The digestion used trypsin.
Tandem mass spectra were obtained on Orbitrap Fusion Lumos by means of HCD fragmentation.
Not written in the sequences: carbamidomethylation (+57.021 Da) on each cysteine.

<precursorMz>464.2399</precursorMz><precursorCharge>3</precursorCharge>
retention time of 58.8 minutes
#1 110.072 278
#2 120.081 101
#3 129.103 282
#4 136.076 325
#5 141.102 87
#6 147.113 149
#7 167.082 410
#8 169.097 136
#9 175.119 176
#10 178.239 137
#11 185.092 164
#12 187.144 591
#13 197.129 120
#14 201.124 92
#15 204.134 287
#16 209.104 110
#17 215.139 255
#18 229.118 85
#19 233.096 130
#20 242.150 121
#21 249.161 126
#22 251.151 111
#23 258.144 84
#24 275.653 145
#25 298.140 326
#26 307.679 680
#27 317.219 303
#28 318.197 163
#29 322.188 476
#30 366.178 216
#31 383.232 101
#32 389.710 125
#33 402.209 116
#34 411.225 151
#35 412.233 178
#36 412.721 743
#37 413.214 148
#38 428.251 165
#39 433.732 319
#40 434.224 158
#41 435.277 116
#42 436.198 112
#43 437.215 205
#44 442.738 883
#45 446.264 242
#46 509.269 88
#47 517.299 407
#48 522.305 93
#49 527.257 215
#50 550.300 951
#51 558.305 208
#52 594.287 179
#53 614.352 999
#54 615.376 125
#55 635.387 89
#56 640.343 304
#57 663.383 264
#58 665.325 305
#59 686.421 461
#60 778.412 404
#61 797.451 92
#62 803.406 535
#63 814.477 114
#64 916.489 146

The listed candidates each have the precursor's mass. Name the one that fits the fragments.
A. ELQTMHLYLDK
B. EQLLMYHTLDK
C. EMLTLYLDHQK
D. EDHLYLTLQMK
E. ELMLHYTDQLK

(C)

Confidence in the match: almost certain
Explained peaks:
y(6): 803.41
imm Y: 136.08
y(5): 640.34
y(1)-H2O: 129.10
imm H: 110.07
y(4): 527.26
y(3): 412.23
y(1): 147.11
y(7): 916.49
a(2): 233.10
y(6)++: 402.21
y(8)++: 509.27
y(2)-NH3: 258.14
Further peaks fit a co-eluting peptide: IAHLDIDPAEIGK [z=3] - y(2) 204.13, y(3) 317.22, b(3) 322.19, y(4) 446.26, y(5) 517.30, b(5) 550.30, y(6) 614.35, b(6) 663.38, b(7) 778.41